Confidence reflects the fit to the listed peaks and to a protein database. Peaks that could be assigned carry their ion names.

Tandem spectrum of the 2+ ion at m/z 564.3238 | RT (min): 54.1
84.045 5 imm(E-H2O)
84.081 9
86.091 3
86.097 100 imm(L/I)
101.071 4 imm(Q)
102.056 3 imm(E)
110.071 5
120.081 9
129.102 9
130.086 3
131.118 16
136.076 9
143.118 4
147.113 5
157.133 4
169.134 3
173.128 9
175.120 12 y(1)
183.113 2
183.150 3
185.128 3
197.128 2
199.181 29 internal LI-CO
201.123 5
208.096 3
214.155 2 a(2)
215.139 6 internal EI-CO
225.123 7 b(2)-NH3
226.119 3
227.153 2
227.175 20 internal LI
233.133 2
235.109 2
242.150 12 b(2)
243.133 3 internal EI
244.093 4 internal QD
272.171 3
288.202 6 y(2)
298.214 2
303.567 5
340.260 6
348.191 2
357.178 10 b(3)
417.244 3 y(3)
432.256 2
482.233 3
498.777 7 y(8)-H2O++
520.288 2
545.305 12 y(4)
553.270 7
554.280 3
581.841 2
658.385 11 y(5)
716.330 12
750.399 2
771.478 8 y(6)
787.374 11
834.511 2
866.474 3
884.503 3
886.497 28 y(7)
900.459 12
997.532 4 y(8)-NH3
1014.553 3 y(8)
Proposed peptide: LQDLIQEIR
How sure: 99%
Modifications: none
Molecular formula: C49H86N14O16
Calculated monoisotopic mass: 1126.6346 Da
Intensity explained: 61%
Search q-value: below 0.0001
Source protein: AP-1 complex subunit gamma (AP1G2, F6QYT8)
Taxon: Bos taurus
Neutral mass: 1126.633 Da
Order not shown by the fragments: none

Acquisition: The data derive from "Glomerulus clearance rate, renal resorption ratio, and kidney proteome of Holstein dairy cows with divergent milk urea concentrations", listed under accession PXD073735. Sample: Bos taurus. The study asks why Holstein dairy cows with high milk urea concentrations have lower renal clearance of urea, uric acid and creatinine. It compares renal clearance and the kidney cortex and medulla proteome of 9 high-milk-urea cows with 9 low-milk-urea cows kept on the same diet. Sample details: strain: German Holstein; material: kidney cortex and medulla; medium: total mixed ration, 15% crude protein. Protease for the digest: trypsin. Measurements were performed with Q Exactive HF as the instrument.